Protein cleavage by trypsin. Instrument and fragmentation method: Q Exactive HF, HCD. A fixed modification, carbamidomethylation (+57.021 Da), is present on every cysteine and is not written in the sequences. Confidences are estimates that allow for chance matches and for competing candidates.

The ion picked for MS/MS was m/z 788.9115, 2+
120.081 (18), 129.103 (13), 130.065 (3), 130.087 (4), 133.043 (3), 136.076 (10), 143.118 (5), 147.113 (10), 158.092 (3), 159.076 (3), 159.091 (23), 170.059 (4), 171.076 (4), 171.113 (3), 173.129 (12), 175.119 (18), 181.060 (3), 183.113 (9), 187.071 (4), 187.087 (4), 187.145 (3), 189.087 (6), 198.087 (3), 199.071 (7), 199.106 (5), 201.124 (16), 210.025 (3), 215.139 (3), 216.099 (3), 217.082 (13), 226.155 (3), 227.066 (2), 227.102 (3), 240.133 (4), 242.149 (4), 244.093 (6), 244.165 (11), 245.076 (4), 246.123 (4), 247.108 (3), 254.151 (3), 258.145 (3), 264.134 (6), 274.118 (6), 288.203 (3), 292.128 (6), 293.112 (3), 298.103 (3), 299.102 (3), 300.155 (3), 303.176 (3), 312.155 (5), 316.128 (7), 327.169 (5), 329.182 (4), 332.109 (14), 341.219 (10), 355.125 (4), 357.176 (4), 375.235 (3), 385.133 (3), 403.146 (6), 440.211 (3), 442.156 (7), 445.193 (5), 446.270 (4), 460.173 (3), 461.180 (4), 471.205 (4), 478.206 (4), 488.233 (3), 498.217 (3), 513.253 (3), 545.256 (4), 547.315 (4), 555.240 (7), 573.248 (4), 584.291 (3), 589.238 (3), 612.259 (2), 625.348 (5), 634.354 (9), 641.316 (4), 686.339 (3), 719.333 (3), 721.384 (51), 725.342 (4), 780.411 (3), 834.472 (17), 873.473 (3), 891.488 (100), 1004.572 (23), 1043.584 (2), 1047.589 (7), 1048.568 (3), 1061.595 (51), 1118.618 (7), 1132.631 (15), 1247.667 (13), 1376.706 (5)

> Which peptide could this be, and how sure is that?
LSEDAGLGISSTASLR, 99%

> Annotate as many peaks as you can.
| m/z | ion |
|---|---|
| 891.488 | y9 |
| 1061.595 | y11 |
| 721.384 | y7 |
| 1004.572 | y10 |
| 175.119 | y1 |
| 834.472 | y8 |
| 201.124 | b2 |
| 1132.631 | y12 |
| 332.109 | int. SED |
| 217.082 | int. SE |
| 1247.667 | y13 |
| 173.129 | a2 |
| 341.219 | int. GLGI |
| 183.113 | b2-H2O |
| 634.354 | y6 |
| 555.240 | b6-H2O |
| 199.071 | int. SE-H2O |
| 244.093 | int. DAG |
| 403.146 | int. SEDA |
| 189.087 | int. ST |
| 312.155 | b3-H2O |
| 445.193 | b4 |
| 1376.706 | y14 |
| 143.118 | int. GL-CO |
| 357.176 | int. DAGL |
| 240.133 | int. GIS-H2O |
| 187.071 | int. DA |
| 545.256 | a6 |
| 245.076 | int. ED |
| 725.342 | b8-H2O |
| 547.315 | y5 |
| 171.076 | int. ST-H2O |
| 573.248 | b6 |
| 446.270 | y4 |
| 242.149 | int. AGL |
| 258.145 | int. GIS |
| 375.235 | y3 |
| 158.092 | y1-NH3 |
| 159.076 | int. AS |
| 171.113 | int. GL |
| 873.473 | y9-H2O |
| 288.203 | y2 |
| 498.217 | b5-H2O |
| 686.339 | b7 |
| 1043.584 | y11-H2O |
| 227.066 | int. ED-H2O |

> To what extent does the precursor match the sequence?
Using the theoretical m/z of 788.9125, one obtains an error of -1.2 ppm.

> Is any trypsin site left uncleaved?
Zero.